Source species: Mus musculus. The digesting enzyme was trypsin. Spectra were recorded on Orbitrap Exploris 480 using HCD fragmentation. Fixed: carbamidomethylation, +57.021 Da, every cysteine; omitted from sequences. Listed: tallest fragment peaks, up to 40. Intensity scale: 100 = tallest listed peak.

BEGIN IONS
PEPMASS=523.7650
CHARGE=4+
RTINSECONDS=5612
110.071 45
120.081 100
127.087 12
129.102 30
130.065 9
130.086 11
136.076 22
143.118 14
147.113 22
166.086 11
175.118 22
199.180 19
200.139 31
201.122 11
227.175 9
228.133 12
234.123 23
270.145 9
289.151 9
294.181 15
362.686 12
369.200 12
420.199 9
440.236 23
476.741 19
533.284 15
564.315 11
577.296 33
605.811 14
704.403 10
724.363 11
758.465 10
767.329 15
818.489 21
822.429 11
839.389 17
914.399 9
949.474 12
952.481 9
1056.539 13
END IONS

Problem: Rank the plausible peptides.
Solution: AVSHEDQFLLLDFHAHGR
Assignment confidence: 0.99

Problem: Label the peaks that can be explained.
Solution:
110.071 → imm. H
120.081 → imm. F
143.118 → a2+
175.118 → y1+
199.180 → internal LL-CO
227.175 → internal LL
289.151 → y5++
362.686 → y6++
369.200 → y3+
420.199 → y7++
440.236 → y4+
476.741 → y8++
533.284 → y9++
577.296 → y5+
724.363 → y6+
767.329 → b7+
839.389 → y7+
914.399 → b8+
952.481 → y8+

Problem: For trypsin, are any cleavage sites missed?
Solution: None present.

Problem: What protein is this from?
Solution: Disintegrin and metalloproteinase domain-containing protein 10 (Adam10, O35598), residues 52 to 69.

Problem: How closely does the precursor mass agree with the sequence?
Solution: The error is +1.1 ppm relative to the theoretical m/z of 523.7644.

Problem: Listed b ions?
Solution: b7 and b8.